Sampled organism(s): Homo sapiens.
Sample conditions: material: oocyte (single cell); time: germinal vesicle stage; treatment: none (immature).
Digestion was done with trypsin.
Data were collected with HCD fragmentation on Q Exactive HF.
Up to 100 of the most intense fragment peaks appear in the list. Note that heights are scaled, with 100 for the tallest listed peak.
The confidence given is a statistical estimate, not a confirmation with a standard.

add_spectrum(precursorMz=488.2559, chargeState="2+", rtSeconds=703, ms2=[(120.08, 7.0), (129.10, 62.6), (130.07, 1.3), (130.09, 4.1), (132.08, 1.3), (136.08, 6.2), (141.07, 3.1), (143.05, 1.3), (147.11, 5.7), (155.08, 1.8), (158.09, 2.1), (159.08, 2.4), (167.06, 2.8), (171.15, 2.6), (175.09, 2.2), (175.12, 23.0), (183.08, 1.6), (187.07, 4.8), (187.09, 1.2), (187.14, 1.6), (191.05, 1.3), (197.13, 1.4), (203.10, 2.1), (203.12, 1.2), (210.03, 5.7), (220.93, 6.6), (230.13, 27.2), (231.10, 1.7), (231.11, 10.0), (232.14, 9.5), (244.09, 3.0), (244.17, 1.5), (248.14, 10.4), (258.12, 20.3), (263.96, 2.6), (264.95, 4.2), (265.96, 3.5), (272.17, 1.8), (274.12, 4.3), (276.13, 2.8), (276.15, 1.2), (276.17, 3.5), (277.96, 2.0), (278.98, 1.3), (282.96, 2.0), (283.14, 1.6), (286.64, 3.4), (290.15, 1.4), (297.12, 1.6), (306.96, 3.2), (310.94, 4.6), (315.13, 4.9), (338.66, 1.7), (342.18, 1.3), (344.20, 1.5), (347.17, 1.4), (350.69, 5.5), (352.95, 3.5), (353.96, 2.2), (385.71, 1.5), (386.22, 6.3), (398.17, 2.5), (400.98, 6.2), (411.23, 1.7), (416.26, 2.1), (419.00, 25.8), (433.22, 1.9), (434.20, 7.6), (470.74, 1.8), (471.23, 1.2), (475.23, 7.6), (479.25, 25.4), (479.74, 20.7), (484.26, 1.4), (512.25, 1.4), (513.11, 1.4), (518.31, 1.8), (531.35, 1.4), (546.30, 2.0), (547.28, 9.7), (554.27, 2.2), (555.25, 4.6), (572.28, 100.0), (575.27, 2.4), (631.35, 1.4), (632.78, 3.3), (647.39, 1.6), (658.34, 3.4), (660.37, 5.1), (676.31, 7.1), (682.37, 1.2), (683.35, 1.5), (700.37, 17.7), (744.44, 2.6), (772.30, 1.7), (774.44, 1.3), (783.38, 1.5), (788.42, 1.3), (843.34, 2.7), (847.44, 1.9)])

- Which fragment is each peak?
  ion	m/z
y5	572.28
prec-H2O^2+	479.25
y1	175.12
prec-NH3^2+	479.74
b2-H2O	258.12
y6	700.37
a2	248.14
y4	475.23
immonium F	120.08
b3-H2O	386.22
y6^2+	350.69
y5-NH3	555.25
internal-FK	276.17
y5^2+	286.64
internal-QD	244.09
b2	276.13
internal-PGQD	398.17
y5-H2O	554.27
y1-NH3	158.09
y7	847.44
internal-PG	155.08
internal-KPGQ	411.23
internal-PGQ	283.14
y6-NH3	683.35
b7-H2O	783.38
b4-NH3	484.26
y2	290.15
y6-NH3^2+	342.18

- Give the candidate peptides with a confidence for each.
  QFKPGQDR, 99%